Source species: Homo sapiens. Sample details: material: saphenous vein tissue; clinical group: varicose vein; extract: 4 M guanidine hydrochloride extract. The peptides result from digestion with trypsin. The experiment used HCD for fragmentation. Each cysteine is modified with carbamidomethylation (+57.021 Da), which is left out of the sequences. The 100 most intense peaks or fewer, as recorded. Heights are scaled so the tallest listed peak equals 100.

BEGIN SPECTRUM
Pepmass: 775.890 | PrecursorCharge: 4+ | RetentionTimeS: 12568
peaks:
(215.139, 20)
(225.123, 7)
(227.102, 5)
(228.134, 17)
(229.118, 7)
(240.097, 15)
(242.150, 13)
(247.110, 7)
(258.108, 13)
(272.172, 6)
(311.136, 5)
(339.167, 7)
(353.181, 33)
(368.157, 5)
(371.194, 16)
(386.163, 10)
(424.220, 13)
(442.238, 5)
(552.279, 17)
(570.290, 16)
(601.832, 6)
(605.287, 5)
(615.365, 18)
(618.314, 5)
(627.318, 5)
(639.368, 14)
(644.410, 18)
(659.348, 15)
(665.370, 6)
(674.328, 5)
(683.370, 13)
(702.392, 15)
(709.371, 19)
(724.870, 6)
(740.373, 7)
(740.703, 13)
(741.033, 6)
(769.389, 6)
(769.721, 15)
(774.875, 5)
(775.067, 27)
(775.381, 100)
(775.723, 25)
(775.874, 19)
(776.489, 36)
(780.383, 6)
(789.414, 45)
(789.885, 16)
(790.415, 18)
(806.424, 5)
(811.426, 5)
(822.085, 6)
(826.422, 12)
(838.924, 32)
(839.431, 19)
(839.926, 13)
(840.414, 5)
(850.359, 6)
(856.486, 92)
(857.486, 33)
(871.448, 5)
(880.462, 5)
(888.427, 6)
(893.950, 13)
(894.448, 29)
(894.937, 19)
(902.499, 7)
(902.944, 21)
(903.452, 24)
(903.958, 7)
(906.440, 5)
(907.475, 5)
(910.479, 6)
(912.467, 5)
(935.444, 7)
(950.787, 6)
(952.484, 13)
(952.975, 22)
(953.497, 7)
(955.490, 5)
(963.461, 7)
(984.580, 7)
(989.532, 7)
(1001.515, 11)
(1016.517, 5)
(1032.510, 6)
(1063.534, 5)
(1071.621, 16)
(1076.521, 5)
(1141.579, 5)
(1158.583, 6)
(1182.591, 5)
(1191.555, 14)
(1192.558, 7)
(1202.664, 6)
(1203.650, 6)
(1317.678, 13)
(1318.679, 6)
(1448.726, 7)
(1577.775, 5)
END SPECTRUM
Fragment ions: 644.410 = y(6) | 856.486 = y(8) | 984.580 = y(9) | 1071.621 = y(10) | 1202.664 = y(11) | 601.832 = y(11)^2+ | 1317.678 = y(12) | 659.348 = y(12)^2+ | 1448.726 = y(13) | 724.870 = y(13)^2+ | 1577.775 = y(14) | 838.924 = y(15)^2+ | 902.944 = y(16)^2+ | 952.484 = y(17)^2+ | 1016.517 = y(18)^2+ | 371.194 = b(3) | 442.238 = b(4) | 570.290 = b(5) | 683.370 = b(6) | 811.426 = b(7) | 780.383 = y(14)-H2O^2+ | 893.950 = y(16)-H2O^2+ | 894.448 = y(16)-NH3^2+ | 225.123 = b(2)-H2O | 353.181 = b(3)-H2O | 424.220 = b(4)-H2O | 552.279 = b(5)-H2O | 665.370 = b(6)-H2O | 215.139 = a(2) | 228.134 = int. QV | 229.118 = int. VE | 240.097 = int. QE-H2O | 242.150 = int. LQ | 258.108 = int. QE | 839.431 = y(15)^2+ isotope | 839.926 = y(15)^2+ 2nd isotope | 857.486 = y(8) isotope | 903.452 = y(16)^2+ isotope | 903.958 = y(16)^2+ 2nd isotope | 1318.679 = y(12) isotope
Proposed sequence: ELQAQLQEQQVQVEMDMSKPDLTAALR at M+1
Confidence: 0.80
Close rivals: ELQAQLQEQ[Deamidated]QVQVEMDMSKPDLTAALR (prob. 0.05)
From protein: Desmin (DES, P17661)
Protein positions: 249-275
Neutral mass: 3099.531 Da (M+1 peak)